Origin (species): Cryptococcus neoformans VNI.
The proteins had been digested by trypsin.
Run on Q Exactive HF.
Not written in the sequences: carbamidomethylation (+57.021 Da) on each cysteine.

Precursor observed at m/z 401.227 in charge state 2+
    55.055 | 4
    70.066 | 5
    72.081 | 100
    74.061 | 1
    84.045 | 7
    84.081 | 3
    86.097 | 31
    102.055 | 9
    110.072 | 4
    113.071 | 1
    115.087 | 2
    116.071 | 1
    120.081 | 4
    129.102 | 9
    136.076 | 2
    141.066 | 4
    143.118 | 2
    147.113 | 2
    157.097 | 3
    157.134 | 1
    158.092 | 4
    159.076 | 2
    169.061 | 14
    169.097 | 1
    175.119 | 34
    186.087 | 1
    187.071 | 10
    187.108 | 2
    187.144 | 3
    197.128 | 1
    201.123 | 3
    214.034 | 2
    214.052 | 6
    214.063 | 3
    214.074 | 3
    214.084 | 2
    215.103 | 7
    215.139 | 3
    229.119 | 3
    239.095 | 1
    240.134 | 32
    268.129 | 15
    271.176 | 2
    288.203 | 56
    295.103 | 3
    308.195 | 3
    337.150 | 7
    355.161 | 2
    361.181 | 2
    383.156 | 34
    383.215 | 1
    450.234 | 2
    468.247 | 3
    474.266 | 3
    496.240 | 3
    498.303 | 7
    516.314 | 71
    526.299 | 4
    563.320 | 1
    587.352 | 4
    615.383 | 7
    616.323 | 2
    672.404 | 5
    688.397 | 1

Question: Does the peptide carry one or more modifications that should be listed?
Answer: No, none.

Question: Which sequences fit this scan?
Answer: EGVDLLR
Probability: 98%
Not ruled out: none in contention

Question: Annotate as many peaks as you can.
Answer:
72.081  Imm-V
84.045  Imm-E-H2O
86.097  Imm-L/I
102.055  a1+
129.102  internal GV-CO
157.097  internal GV
158.092  y1-NH3+
159.076  a2+
169.061  b2-H2O+
175.119  y1+
187.071  b2+
187.108  internal VD-CO
201.123  internal DL-CO
215.103  internal VD
229.119  internal DL
268.129  b3-H2O+
271.176  y2-NH3+
288.203  y2+
308.195  y5++
383.156  b4-H2O+
496.240  b5-H2O+
498.303  y4-H2O+
516.314  y4+
615.383  y5+
672.404  y6+

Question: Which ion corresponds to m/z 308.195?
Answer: You are looking at y5++ at m/z 308.195, which corresponds to the last 5 residues (VDLLR), charge 2+.

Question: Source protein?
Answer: Proteasome subunit beta (CNAG_02886, J9VQ27), residues 156 to 162.

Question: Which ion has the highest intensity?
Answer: The peak at m/z 72.081 is Imm-V: the immonium ion of valine.

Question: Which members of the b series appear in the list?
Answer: b2.